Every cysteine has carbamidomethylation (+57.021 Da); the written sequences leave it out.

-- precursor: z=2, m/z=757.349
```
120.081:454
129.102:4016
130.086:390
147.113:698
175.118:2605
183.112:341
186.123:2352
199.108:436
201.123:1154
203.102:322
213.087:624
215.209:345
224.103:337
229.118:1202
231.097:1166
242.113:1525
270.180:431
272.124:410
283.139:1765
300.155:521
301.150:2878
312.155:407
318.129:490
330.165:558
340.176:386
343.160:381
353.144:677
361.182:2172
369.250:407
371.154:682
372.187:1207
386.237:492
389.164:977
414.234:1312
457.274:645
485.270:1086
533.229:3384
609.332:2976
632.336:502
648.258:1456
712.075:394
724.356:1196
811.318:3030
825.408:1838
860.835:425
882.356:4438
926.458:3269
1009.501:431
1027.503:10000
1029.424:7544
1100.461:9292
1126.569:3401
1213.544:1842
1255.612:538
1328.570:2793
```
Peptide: GKDIAFAYDGDADR (0.99)
Chemical formula: C65H96N18O24
Monoisotopic mass: 1512.6845 Da
Cleavages seen: 10 of 13
What each peak is: 120.081 (imm F), 175.118 (y1+), 186.123 (b2+), 201.123 (internal DI-CO), 229.118 (internal DI), 283.139 (b3-H2O+), 300.155 (internal DIA), 301.150 (b3+), 361.182 (y3+), 386.237 (a4+), 414.234 (b4+), 457.274 (a5+), 485.270 (b5+), 533.229 (y5+), 632.336 (b6+), 648.258 (y6+), 811.318 (y7+), 882.356 (y8+), 1029.424 (y9+), 1100.461 (y10+), 1213.544 (y11+), 1328.570 (y12+)

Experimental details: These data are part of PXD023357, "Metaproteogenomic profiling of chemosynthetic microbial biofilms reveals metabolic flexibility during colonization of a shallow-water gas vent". Recorded for this sample: organism: microbial mat metagenome (Epsilon- and Gammaproteobacteria); material: filamentous microbial biofilm; setting: shallow-water marine gas vent, about 3 m depth; extract: total protein, Laemmli buffer and urea, in-gel trypsin digest; method: label-free nanoLC-MS/MS, C18, Q Exactive HF, data-dependent acquisition. Proteolysis: trypsin.